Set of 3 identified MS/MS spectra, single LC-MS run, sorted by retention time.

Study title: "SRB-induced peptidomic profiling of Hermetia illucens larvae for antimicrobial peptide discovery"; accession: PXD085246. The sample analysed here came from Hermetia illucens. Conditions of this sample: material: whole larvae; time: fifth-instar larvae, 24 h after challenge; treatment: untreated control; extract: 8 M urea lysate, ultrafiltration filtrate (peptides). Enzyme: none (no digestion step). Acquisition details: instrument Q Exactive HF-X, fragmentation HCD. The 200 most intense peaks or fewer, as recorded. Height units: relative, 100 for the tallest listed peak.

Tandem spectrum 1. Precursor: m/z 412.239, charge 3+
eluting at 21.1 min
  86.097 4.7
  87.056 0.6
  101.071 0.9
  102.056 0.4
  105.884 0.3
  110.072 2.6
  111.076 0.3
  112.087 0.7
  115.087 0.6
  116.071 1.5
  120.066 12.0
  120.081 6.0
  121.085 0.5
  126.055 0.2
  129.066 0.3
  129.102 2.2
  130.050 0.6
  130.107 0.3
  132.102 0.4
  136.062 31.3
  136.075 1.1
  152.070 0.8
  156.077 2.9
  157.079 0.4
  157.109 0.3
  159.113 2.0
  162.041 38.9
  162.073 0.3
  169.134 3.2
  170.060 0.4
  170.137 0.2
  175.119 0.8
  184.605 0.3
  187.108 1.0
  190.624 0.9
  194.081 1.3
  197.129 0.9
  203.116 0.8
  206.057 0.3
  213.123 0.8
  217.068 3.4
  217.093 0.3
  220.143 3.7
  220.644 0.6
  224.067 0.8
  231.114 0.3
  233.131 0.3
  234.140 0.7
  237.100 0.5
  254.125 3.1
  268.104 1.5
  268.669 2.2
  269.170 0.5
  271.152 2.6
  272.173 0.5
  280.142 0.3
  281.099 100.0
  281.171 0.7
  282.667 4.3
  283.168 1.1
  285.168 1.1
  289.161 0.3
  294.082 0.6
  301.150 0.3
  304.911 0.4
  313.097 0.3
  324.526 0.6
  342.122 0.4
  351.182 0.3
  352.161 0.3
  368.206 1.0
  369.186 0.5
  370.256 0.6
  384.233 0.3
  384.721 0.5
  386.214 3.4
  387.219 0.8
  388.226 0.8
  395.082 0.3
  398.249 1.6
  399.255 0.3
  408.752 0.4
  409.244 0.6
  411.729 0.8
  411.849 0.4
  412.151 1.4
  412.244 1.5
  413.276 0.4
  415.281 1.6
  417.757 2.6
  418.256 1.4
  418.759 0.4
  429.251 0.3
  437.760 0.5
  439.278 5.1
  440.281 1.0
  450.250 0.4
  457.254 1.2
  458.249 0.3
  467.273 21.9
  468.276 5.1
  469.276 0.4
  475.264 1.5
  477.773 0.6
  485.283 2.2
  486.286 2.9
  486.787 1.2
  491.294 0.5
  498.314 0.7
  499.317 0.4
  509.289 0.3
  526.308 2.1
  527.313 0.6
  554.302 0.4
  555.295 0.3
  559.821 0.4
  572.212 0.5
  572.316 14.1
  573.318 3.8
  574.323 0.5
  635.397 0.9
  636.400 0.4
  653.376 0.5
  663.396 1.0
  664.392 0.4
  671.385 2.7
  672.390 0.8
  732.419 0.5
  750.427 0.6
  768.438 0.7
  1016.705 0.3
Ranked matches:
  NRPVPVSVNRP	99%
Ion assignments:
87.056 a_1
112.087 imm(R-NH3)
116.071 y_1
184.605 b_3++
234.140 b_4++
254.125 b_2-NH3
271.152 b_2
272.173 y_2
282.667 b_5++
283.168 b_5++ isotope
351.182 b_3-NH3
368.206 b_3
369.186 y_3-NH3
384.721 y_7++
386.214 y_3
387.219 y_3 isotope
439.278 a_4
440.281 a_4 isotope
450.250 b_4-NH3
467.273 b_4
468.276 b_4 isotope
469.276 b_4 2nd isotope
485.283 y_4
554.302 y_5-H2O
572.316 y_5
573.318 y_5 isotope
574.323 y_5 2nd isotope
635.397 a_6
636.400 a_6 isotope
653.376 y_6-H2O
663.396 b_6
671.385 y_6
672.390 y_6 isotope
732.419 b_7-H2O
750.427 b_7
768.438 y_7

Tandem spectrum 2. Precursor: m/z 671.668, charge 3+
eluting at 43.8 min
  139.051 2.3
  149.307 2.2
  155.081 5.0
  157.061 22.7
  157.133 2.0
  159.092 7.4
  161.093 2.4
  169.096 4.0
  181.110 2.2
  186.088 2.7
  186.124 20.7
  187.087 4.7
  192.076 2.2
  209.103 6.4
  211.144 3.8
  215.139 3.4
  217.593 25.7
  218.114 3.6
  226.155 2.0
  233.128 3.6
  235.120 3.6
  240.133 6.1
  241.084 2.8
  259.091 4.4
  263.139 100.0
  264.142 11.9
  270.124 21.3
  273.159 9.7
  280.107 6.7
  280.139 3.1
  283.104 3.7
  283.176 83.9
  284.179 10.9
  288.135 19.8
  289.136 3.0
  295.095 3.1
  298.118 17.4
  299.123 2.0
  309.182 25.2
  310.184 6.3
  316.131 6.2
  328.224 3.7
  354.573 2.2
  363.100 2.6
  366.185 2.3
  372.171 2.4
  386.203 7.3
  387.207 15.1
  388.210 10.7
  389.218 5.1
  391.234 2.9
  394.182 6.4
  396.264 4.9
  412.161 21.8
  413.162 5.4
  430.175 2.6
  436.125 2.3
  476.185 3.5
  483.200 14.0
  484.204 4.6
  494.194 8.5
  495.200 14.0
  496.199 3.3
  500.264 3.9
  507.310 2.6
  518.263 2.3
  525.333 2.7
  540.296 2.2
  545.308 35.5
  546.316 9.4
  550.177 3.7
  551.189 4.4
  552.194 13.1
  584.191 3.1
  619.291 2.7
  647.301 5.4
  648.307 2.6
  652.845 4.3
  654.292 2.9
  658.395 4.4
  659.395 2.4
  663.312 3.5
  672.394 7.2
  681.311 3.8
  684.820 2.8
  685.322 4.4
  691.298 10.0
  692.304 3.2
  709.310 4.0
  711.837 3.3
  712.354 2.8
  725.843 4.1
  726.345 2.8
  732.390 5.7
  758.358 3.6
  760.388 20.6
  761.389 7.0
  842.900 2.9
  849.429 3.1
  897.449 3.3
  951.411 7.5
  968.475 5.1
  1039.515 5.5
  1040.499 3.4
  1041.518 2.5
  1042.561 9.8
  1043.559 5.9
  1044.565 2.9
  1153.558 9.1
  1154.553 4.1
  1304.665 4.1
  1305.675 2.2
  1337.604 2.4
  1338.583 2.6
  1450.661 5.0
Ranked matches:
  EWNAAHPYKEELPGKPF	90%
Ion assignments:
159.092 imm(W)
263.139 y_2
264.142 y_2 isotope
273.159 y_5++
280.139 int AAH
283.176 int PGK
284.179 int PGK isotope
288.135 a_2
289.136 a_2 isotope
298.118 b_2-H2O
299.123 b_2-H2O isotope
316.131 b_2
389.218 int PYK
391.234 y_3
394.182 int NAAH
396.264 int LPGK
412.161 b_3-H2O
413.162 b_3-H2O isotope
430.175 b_3
483.200 b_4-H2O
484.204 b_4-H2O isotope
518.263 int PYKE
545.308 y_5
546.316 y_5 isotope
647.301 int PYKEE
648.307 int PYKEE isotope
652.845 y_11++
658.395 y_6
659.395 y_6 isotope
681.311 a_6
691.298 b_6-H2O
692.304 b_6-H2O isotope
709.310 b_6
725.843 b_12-H2O++
726.345 b_12-H2O++ isotope
760.388 int PYKEEL
761.389 int PYKEEL isotope
849.429 y_15++
951.411 b_8-H2O
1304.665 y_11
1305.675 y_11 isotope
1337.604 b_11-H2O
1338.583 b_11-NH3
1450.661 b_12-H2O

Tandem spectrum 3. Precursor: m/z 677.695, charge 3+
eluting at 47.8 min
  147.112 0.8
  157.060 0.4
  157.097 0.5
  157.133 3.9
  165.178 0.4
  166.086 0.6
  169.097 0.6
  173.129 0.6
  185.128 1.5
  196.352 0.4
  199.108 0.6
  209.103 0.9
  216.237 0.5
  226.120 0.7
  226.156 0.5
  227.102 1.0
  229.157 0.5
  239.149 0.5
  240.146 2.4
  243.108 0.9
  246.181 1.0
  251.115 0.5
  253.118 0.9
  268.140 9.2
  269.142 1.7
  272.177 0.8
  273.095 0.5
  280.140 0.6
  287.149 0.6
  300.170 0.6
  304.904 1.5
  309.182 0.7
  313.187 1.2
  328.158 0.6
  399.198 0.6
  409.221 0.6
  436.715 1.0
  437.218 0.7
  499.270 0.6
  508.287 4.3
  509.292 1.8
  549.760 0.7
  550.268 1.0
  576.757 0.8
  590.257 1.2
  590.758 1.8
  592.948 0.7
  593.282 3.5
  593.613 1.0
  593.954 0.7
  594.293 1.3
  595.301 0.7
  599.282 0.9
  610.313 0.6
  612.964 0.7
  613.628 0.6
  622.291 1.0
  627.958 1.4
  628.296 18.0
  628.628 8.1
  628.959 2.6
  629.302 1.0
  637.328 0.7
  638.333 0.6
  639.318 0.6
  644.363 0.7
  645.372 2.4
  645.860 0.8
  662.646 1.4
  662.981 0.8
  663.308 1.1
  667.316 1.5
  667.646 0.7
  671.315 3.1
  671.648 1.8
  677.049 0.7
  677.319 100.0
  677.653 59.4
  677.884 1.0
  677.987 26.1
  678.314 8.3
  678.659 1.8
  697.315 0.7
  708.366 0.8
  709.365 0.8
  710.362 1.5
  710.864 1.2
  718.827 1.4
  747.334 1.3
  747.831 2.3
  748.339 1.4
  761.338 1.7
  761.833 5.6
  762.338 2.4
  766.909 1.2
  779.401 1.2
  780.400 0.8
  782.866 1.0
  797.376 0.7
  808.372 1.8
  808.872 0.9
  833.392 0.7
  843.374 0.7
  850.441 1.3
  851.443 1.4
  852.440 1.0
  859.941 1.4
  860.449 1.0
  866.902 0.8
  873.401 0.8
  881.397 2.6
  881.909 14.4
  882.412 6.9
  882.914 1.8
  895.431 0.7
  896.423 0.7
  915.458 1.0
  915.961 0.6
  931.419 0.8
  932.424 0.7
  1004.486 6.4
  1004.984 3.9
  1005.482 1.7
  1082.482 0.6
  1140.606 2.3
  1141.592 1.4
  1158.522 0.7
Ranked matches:
  ALQWIAAHPYKDEYVVK	90%
Ion assignments:
147.112 y_1
157.133 a_2
173.129 y_3++
185.128 b_2
229.157 y_2-NH3
246.181 y_2
313.187 b_3
499.270 b_4
639.318 y_10++
710.362 y_12++
710.864 y_12++ isotope
766.909 y_13++
851.443 y_14-NH3++
859.941 y_14++
860.449 y_14++ isotope
915.458 y_15-NH3++
915.961 y_15-NH3++ isotope
1140.606 y_9